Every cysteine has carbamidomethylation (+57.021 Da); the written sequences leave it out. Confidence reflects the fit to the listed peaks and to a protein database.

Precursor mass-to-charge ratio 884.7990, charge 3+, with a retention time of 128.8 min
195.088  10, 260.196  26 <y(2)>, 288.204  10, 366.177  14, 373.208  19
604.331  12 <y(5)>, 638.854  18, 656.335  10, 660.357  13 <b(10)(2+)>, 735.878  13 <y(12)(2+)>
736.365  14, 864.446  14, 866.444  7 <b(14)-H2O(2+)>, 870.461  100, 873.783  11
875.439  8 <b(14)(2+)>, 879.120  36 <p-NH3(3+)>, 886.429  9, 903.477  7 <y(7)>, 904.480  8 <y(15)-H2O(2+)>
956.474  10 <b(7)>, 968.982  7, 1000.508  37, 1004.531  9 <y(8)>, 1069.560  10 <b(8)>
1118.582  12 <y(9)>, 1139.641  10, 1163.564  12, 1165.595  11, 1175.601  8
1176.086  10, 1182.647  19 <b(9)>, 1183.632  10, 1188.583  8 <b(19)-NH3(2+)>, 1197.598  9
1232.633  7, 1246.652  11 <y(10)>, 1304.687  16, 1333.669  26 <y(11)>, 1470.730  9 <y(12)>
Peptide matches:
1) [+43.0058]-RLEQEKELLHSQNTWLNTELK (confidence 95%)
Chemical formula: C115H186N34O38; Theoretical neutral mass: 2651.3667 Da; Mass error: +3.2 ppm; Cleavages seen: 10 of 20; Taxon: Homo sapiens; Neutral mass: 2651.375 Da; Residues whose order the peaks leave open: R1-E7, W15-L16, N17-E19, L20-K21

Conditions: In terms of species, the sample is from Homo sapiens. Experimental condition: strain: LoVo. Digestion of the proteins employed trypsin. Peptides were fragmented with HCD.